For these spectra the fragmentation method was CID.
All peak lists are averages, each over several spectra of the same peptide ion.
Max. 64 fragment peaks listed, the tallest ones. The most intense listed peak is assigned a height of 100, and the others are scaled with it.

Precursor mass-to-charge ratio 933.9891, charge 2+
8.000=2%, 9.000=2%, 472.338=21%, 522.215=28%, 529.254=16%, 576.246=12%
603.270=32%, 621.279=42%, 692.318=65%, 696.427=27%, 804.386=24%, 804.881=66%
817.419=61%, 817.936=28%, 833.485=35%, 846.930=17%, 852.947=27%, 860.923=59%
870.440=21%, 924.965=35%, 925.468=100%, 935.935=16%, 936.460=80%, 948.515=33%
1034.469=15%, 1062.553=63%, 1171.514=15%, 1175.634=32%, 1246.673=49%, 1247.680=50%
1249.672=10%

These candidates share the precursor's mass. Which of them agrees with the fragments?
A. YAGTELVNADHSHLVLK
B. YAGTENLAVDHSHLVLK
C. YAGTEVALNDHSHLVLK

YAGTEVALNDHSHLVLK, choice C. Counting the matched b and y ions gives 9 for A, 9 for B and 14 for C.

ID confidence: firm, 99%
Annotation: 472.338 [y4], 522.215 [b5], 603.270 [b6-H2O], 621.279 [b6], 692.318 [b7], 696.427 [y6], 804.386 [b15 2+], 833.485 [y7], 860.923 [b16 2+], 924.965 [precursor-H2O 2+], 925.468 [precursor-NH3 2+], 948.515 [y8], 1034.469 [b10], 1062.553 [y9], 1171.514 [b11], 1175.634 [y10], 1246.673 [y11], 1247.680 [y11 isotope]